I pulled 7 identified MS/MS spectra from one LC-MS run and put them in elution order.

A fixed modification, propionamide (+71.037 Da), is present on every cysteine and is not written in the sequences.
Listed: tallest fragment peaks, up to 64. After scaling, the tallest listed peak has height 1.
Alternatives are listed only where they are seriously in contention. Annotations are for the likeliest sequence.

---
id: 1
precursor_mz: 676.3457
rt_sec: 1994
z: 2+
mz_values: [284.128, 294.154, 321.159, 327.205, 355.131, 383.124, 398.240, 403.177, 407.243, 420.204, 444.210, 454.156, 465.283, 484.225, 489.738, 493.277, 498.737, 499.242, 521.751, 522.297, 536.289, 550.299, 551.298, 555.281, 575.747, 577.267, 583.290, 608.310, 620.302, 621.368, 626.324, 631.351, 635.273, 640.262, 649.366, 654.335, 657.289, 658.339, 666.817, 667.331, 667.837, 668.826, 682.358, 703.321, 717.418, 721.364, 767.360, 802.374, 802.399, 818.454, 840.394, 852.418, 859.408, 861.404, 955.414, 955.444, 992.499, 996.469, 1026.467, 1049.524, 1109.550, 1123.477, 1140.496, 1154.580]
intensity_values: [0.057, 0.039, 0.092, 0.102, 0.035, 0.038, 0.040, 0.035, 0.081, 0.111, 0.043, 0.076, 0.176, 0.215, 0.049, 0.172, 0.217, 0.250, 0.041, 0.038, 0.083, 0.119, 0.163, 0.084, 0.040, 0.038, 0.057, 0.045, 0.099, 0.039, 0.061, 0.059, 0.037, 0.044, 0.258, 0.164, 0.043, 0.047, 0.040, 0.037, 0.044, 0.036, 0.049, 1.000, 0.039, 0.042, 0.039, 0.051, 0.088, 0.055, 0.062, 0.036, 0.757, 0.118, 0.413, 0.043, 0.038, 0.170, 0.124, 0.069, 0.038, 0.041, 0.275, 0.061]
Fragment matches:
internal-HGV 294.154
y3-NH3 403.177
internal-IHGV 407.243
y3 420.204
a4 465.283
y9-H2O++ 489.738
b4 493.277
y9++ 498.737
y9++ 13C 499.242
b5 550.299
y10++ 555.281
a6 621.368
b6-H2O 631.351
b6 649.366
precursor-H2O++ 667.331
precursor-NH3++ 667.837
y6 703.321
y8 859.408
y9 996.469
y10 1109.550
Candidate: IEIHGVPADCAR
Assignment confidence: 99%
Modified residues: only the fixed ones; Taxon: Homo sapiens

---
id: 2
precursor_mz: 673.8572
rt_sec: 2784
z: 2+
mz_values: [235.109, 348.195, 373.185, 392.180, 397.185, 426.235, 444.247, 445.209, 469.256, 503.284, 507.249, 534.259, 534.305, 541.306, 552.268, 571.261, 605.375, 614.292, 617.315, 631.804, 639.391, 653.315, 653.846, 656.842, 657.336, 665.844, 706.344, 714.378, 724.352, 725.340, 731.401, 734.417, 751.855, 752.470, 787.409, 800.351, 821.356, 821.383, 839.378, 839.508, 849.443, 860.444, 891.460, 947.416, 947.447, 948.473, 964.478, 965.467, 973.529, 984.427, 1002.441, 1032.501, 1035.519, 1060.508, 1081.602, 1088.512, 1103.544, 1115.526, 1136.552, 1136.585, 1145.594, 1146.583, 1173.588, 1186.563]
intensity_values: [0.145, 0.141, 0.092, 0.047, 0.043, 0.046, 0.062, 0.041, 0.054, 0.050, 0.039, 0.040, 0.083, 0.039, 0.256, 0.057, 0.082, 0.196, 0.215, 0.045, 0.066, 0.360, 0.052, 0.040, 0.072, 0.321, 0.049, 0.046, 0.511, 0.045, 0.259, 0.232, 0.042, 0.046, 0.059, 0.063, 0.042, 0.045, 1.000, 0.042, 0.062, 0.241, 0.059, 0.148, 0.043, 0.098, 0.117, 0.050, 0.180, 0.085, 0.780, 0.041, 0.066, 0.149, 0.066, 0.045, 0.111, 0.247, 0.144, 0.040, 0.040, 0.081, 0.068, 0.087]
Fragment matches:
y12++ 617.315
y8 891.460
y9 948.473
y10 1035.519
y11 1136.552
Candidate: LPTSGGCSALELK
Assignment confidence: 90%
Modified residues: only the fixed ones; Taxon: Homo sapiens
Likely co-fragmented peptide: NIRDDEGFIIR, charge 2, m/z 674.36; its peaks: y5 605.375, b5 614.292, y6 734.417, b7 800.351, y7 849.443, b8 947.416, y8 964.478, b9 1060.508, b10 1173.588

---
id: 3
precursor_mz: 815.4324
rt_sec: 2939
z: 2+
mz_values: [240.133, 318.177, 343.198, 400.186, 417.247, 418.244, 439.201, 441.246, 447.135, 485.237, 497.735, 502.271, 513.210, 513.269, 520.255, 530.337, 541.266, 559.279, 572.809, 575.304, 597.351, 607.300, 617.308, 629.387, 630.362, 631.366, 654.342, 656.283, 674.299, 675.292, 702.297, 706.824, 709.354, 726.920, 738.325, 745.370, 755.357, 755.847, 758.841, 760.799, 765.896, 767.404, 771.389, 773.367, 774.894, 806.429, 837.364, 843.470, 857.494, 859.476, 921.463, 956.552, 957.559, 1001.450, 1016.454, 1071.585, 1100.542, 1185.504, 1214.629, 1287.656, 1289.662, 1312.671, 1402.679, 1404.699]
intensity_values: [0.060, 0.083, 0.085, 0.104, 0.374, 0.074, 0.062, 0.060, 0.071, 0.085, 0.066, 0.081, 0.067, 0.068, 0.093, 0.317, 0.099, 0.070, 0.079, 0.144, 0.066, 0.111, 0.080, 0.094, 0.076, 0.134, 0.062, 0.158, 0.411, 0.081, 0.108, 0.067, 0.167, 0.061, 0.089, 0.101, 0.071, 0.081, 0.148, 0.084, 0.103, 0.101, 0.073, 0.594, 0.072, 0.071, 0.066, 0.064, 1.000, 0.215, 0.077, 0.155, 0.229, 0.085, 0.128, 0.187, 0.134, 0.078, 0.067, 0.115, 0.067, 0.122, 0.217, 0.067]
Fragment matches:
y3 318.177
b3 343.198
y4 417.247
internal-DSED 447.135
y5 530.337
b5-H2O 541.266
b5 559.279
b11++ 607.300
y6 629.387
b6-H2O 656.283
b6 674.299
a7 745.370
b7-H2O 755.357
y14++ 765.896
b7 773.367
precursor-H2O++ 806.429
y8 857.494
y9 956.552
b9 1001.450
y10 1071.585
b10 1100.542
y12 1287.656
b12 1312.671
y13 1402.679
Candidate: VKDSEDVPMVLVGNK
Assignment confidence: 99%
Modified residues: none; Taxon: Homo sapiens

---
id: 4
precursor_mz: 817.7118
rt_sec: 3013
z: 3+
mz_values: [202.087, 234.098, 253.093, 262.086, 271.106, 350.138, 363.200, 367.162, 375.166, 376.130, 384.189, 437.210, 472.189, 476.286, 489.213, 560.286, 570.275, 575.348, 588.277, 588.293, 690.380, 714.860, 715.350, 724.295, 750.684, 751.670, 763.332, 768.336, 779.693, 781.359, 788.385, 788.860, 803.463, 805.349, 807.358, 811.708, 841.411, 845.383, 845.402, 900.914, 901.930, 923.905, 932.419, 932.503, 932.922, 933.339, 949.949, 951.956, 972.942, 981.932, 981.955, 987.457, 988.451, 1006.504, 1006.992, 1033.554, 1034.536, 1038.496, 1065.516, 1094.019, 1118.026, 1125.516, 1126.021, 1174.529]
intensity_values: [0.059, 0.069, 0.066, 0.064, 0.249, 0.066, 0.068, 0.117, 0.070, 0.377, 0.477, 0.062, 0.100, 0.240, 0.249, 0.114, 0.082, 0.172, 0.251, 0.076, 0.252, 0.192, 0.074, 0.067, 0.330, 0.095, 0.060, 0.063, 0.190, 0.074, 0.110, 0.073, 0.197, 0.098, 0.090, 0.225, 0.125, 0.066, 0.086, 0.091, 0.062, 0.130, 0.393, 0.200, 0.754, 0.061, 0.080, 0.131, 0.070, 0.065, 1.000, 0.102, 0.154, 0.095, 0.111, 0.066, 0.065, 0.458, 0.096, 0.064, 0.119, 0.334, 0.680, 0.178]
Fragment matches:
internal-SC 262.086
b3 376.130
b4-NH3 472.189
y4 476.286
b4 489.213
a5 560.286
b5-H2O 570.275
y5 575.348
b5 588.277
y6 690.380
y13++ 714.860
y19+++ 750.684
y20+++ 779.693
y14++ 788.385
y7 803.463
precursor-H2O+++ 811.708
y15++ 845.402
y16-NH3++ 923.905
y16++ 932.419
y8 932.503
y16++ 13C 932.922
y17-H2O++ 972.942
y17++ 981.955
y18-CH4SO++ 1006.504
y9 1033.554
y18++ 1038.496
y19++ 1125.516
y19++ 13C 1126.021
Candidate: NSCIVCNM(+15.99)GHSNTEIDVTSLR
Assignment confidence: 99%
Modified residues: oxidation on M8; Taxon: Homo sapiens

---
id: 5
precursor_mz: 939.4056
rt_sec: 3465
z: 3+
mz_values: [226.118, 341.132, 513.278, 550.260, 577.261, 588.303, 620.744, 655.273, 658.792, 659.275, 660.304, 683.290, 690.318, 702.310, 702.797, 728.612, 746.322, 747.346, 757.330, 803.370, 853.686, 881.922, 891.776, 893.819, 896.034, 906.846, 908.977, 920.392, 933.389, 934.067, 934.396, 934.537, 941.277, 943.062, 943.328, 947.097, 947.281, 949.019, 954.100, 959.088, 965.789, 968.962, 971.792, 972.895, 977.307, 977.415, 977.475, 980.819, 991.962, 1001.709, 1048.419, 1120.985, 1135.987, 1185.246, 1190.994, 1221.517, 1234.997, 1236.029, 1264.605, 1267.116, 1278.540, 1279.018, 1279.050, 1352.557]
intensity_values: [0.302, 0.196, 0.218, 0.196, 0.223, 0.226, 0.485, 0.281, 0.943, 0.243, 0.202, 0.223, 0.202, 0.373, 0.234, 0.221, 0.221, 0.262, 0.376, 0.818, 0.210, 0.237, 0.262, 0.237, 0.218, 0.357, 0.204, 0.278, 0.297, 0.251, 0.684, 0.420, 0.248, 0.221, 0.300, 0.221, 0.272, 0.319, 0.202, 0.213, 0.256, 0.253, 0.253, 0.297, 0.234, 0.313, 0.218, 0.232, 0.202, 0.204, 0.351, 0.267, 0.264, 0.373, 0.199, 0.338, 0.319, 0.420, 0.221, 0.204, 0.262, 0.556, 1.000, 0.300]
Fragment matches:
b6 577.261
b12-NH3++ 655.273
y11++ 658.792
y12++ 702.310
y7 803.370
b17++ 920.392
precursor-H2O+++ 933.389
y8 977.415
y22++ 1234.997
y23++ 1278.540
Candidate: IFSGGDQSFSHYSSPQNCGPPDDFR
Assignment confidence: 90%
Modified residues: only the fixed ones; Taxon: Homo sapiens

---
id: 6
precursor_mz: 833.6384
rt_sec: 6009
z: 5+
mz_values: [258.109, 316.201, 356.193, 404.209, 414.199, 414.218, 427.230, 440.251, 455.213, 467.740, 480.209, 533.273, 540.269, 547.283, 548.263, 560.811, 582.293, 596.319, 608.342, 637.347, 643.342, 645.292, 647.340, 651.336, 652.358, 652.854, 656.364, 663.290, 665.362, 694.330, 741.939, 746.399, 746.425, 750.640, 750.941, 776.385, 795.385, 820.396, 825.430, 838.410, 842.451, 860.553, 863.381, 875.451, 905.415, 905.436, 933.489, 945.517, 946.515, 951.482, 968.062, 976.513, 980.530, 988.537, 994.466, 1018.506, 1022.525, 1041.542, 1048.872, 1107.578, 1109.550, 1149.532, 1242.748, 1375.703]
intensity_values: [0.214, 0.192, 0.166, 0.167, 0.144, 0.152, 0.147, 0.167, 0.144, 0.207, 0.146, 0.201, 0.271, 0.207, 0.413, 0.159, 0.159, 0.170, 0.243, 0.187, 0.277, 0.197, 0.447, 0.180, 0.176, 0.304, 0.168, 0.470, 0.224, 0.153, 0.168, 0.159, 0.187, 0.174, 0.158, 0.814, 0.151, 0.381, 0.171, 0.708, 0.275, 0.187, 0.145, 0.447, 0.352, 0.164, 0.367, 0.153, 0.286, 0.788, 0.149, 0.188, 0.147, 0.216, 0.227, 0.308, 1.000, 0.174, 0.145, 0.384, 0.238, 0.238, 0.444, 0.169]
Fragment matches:
internal-EQ 258.109
b9-NH3++ 467.740
y5 548.263
b13-H2O++ 643.342
y6-H2O 645.292
b13++ 652.358
y6 663.290
y7 776.385
b8-H2O 820.396
b8 838.410
y8 905.415
b9-H2O 933.489
b9 951.482
y9 1018.506
b10 1022.525
y19++ 1109.550
y10 1149.532
Candidate: AVDHINSTIAPALISSGLSVVEQEKLDNLMLELDGTENK
Assignment confidence: 90%
Modified residues: none; Taxon: Homo sapiens

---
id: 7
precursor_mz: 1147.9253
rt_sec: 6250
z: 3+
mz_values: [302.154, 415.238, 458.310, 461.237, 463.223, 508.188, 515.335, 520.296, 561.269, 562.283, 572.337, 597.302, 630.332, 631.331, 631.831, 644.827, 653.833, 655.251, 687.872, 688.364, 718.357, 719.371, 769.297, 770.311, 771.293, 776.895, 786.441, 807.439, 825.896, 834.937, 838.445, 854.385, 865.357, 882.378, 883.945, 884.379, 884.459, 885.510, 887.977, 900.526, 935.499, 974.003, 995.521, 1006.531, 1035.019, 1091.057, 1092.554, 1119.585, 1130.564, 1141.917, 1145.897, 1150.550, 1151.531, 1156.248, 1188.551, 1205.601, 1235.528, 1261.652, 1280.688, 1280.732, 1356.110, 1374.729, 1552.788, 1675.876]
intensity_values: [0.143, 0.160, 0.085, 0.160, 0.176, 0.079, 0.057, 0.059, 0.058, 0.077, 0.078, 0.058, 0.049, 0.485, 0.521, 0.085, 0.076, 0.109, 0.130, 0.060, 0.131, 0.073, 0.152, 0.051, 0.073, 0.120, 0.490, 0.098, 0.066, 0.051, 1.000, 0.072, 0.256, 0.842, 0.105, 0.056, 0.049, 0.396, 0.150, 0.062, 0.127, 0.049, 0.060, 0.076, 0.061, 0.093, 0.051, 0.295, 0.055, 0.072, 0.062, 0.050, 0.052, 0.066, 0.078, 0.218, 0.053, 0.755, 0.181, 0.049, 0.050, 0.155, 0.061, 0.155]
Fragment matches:
y4 458.310
internal-FVDV 461.237
b4 508.188
y5 515.335
y12++ 631.331
y12++ 13C 631.831
b5 655.251
y13++ 687.872
b6 769.297
y7 807.439
y16++ 838.445
a7 854.385
b7-NH3 865.357
b7 882.378
y17++ 887.977
y8 935.499
y9 1006.531
precursor-H2O+++ 1141.917
b10 1205.601
y12 1261.652
y24++ 1280.688
y13 1374.729
b13 1552.788
y16 1675.876
Candidate: FCDAFNIPLITFVDVPGFLPGTAQEYGGIIR
Assignment confidence: 99%
Modified residues: only the fixed ones; Taxon: Homo sapiens

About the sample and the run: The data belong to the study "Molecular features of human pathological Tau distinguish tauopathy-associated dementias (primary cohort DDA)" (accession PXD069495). Sample source (organism): Homo sapiens. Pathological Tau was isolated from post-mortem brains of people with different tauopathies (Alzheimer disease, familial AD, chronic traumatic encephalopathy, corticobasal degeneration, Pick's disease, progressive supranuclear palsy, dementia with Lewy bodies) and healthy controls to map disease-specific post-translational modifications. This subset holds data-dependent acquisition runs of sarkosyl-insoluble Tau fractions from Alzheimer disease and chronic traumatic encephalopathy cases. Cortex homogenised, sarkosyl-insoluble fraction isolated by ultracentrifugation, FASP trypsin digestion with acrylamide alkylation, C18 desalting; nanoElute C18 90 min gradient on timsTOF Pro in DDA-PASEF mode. Sample conditions: material: cerebral cortex; clinical group: Alzheimer disease; extract: sarkosyl-insoluble fraction. Enzymatic digestion was performed using trypsin. Acquisition was done on timsTOF Pro.